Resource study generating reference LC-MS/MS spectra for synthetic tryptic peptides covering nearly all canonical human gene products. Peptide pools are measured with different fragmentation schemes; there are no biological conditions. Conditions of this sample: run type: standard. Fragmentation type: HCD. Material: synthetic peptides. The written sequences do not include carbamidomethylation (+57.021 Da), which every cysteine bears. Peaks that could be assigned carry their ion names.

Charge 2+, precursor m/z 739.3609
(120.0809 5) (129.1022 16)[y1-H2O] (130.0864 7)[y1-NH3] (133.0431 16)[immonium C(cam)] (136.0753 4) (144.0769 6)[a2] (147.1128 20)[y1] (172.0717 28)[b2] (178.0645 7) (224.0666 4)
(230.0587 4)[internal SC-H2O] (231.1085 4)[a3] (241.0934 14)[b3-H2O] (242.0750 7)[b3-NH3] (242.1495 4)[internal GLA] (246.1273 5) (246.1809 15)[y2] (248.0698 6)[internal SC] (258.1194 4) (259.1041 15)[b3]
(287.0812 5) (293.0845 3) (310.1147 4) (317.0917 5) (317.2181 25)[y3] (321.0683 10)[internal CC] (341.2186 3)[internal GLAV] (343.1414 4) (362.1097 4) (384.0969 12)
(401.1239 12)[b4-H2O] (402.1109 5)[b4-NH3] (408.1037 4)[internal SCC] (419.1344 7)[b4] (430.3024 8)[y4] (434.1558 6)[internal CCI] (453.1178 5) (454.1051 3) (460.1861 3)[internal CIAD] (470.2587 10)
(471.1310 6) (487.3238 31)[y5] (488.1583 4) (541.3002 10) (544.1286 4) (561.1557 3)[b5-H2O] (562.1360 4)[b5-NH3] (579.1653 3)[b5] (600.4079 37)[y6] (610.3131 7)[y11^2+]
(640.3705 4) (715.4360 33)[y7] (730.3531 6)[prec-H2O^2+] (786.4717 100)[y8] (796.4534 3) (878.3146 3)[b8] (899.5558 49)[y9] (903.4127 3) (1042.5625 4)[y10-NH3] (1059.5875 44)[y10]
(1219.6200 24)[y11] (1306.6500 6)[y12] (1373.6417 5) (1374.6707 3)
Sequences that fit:
1. NGSCCIADLGLAVK, 0.99
Modifications: only the fixed ones; Theoretical neutral mass: 1476.7065 Da; Precursor mass error: +0.5 ppm; Explained intensity: 83%; Precursor neutral mass: 1476.707 Da; Order taken from the database: N1-G2